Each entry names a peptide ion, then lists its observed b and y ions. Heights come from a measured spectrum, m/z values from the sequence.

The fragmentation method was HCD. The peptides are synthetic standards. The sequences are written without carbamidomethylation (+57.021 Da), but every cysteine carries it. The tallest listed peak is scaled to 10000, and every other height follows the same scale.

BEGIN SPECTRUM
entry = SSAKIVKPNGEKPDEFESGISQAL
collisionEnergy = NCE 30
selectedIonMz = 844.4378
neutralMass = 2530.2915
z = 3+
Product m/z	Abund	assignment
1001.000	10000	b19++
1057.542	8232	b20++
586.356	7007	b6+
487.287	5894	b5+
203.139	5400	y2+
1101.058	4629	b21++
928.973	4431	b17++
1165.087	4426	b22++
132.102	3811	y1+
374.203	2974	b4+
331.198	2335	y3+
418.230	2068	y4+
972.489	1903	b18++
1111.611	1587	b11+
973.479	1453	y18++
726.396	1387	b14++
END SPECTRUM

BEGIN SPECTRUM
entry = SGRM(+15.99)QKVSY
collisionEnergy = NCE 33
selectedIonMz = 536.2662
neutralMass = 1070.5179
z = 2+
Product m/z	Abund	assignment
182.081	10000	y1+
402.213	8926	b7++
269.113	8589	y2+
704.351	3525	b6+
352.679	3345	b6++
576.256	2979	b5+
803.419	2937	b7+
445.729	2861	b8++
END SPECTRUM

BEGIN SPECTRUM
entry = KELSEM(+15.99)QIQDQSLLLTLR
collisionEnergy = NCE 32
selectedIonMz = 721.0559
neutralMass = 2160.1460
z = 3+
Product m/z	Abund	assignment
615.419	10000	y5+
502.335	7666	y4+
815.535	7368	y7+
1058.620	5522	y9+
862.398	5244	b7+
728.503	5068	y6+
1186.679	4373	y10+
175.119	4268	y1+
389.251	4241	y3+
975.482	3457	b8+
943.594	3035	y8+
734.339	2456	b6+
371.229	2246	b3+
587.304	1488	b5+
288.203	1404	y2+
367.673	1327	b6++
1103.540	1307	b9+
717.332	1175	b12++
431.702	1098	b7++
258.145	1005	b2+
1218.567	943	b10+
458.261	630	b4+
609.787	568	b10++
1299.763	508	y11+
552.274	492	b9++
488.244	361	b8++
673.816	302	b11++
END SPECTRUM

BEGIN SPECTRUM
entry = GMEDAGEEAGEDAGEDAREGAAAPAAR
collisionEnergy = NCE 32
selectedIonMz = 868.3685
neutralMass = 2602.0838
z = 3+
Product m/z	Abund	assignment
706.847	10000	y15++
892.912	9658	y19++
857.393	7661	y18++
520.783	7021	y11++
1021.954	4270	y21++
957.433	4106	y20++
764.361	2734	y16++
828.882	2454	y17++
671.329	1687	y14++
1143.497	1573	y24++
175.119	1471	y1+
578.297	1100	y12++
318.112	1033	b3+
1050.465	938	y22++
684.379	878	y8+
414.246	870	y4+
813.421	778	y9+
1040.560	662	y11+
485.283	445	y5+
556.320	370	y6+
189.069	311	b2+
246.156	292	y2+
433.139	289	b4+
504.176	251	b5+
END SPECTRUM

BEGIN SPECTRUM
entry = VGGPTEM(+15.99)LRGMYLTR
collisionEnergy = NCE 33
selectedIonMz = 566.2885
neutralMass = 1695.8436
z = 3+
Product m/z	Abund	assignment
799.395	10000	y14++
693.847	3455	y11++
770.884	2800	y13++
643.323	1798	y10++
157.097	1744	b2+
742.373	1660	y12++
175.119	1461	y1+
578.802	1009	y9++
505.284	493	y8++
214.119	420	b3+
740.376	385	y6+
276.167	273	y2+
552.314	220	y4+
448.742	216	y7++
957.482	133	b9+
END SPECTRUM

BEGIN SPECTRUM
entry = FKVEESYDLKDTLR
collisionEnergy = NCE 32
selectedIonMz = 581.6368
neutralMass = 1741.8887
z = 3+
Product m/z	Abund	assignment
734.370	10000	y12++
504.278	4636	y4+
504.282	4636	b4+
684.836	4612	y11++
373.232	3186	y6++
276.171	2898	b2+
632.373	2773	y5+
620.314	2622	y10++
620.316	2622	b10++
555.793	2206	y9++
389.251	1973	y3+
860.484	1959	y7+
745.457	1759	y6+
375.239	1393	b3+
1110.579	1298	y9+
316.690	1182	y5++
1239.622	1141	y10+
1239.626	1141	b10+
798.417	938	y13++
998.447	931	b8+
175.119	921	y1+
1023.547	913	y8+
512.277	617	y8++
430.745	451	y7++
720.356	296	b6+
1368.664	261	y11+
288.203	212	y2+
883.420	84	b7+
499.727	64	b8++
677.830	61	b11++
END SPECTRUM

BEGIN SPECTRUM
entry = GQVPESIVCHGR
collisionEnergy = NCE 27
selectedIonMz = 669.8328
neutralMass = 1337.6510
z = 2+
Product m/z	Abund	assignment
527.759	10000	y9++
1054.510	8062	y9+
186.087	4773	b2+
577.293	1942	y10++
285.156	1493	b3+
828.414	1181	y7+
628.298	891	y5+
1153.578	588	y10+
529.230	577	y4+
741.382	536	y6+
957.457	520	y8+
175.119	454	y1+
232.140	172	y2+
414.711	145	y7++
479.232	130	y8++
369.199	104	y3+
END SPECTRUM

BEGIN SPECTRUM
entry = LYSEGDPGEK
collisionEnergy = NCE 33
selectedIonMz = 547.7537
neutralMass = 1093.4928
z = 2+
Product m/z	Abund	assignment
430.230	10000	y4+
818.353	7251	y8+
819.352	1929	b8+
277.155	1482	b2+
602.278	1176	y6+
981.416	1135	y9+
731.321	804	y7+
333.177	292	y3+
364.187	263	b3+
147.113	203	y1+
276.155	157	y2+
545.257	148	y5+
491.212	83	y9++
665.278	51	b6+
409.680	51	y8++
END SPECTRUM

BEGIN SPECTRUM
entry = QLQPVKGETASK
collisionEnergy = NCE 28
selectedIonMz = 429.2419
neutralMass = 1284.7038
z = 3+
Product m/z	Abund	assignment
458.759	10000	y9++
592.294	3311	y6+
720.389	2922	y7+
360.698	1381	y7++
242.150	1028	b2+
406.230	773	y4+
234.145	767	y2+
147.113	690	y1+
916.510	641	y9+
410.232	535	y8++
819.457	498	y8+
579.330	298	y11++
305.182	294	y3+
370.208	273	b3+
570.306	251	b11++
535.272	248	y5+
522.788	230	y10++
440.748	72	b8++
566.330	70	b5+
203.618	36	y4++
467.261	32	b4+
526.790	23	b10++
END SPECTRUM

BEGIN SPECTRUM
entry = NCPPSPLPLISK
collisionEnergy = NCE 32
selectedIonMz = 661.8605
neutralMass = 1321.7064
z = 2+
Product m/z	Abund	assignment
524.824	10000	y10++
1048.640	7036	y10+
275.081	3135	b2+
951.587	2593	y9+
767.503	1908	y7+
557.366	1758	y5+
234.145	1199	y2+
476.297	1199	y9++
854.535	1011	y8+
372.134	802	b3+
384.255	441	y7++
147.113	410	y1+
347.229	305	y3+
670.450	125	y6+
427.771	122	y8++
604.839	112	y11++
766.355	66	b7+
460.313	49	y4+
END SPECTRUM

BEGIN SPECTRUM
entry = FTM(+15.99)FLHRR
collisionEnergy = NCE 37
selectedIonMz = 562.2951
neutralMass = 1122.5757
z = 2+
Product m/z	Abund	assignment
175.119	10000	y1+
249.123	2959	b2+
364.719	775	y5++
728.431	569	y5+
468.279	435	y3+
END SPECTRUM